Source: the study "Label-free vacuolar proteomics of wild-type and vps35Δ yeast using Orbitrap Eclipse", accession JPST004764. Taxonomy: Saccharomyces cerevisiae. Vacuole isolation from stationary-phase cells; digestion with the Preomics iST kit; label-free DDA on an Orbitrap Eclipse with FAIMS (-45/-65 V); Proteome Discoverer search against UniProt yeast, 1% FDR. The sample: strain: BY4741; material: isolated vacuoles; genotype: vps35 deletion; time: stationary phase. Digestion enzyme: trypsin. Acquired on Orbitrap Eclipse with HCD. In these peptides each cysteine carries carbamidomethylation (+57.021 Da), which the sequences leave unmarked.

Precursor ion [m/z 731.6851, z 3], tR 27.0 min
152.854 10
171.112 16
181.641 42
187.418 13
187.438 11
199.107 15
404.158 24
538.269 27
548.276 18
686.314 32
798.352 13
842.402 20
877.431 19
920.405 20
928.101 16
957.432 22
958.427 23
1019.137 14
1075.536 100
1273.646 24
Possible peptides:
1. M[Oxidation]QQITSSQPTPTSELSSAQR: 90%
Theoretical neutral mass: 2192.0379 Da
Mass error: -2.0 ppm
Explained intensity: 50%
Source protein: Protein SYG1 (SYG1, P40528)
Observed mass: 2192.033 Da
Peak assignments: y5+ = 548.28 | y8+ = 877.43 | y10+ = 1075.54 | y10++ = 538.27 | b3+ = 404.16 | b8+ = 920.41 | int. PT-CO = 171.11 | int. PT = 199.11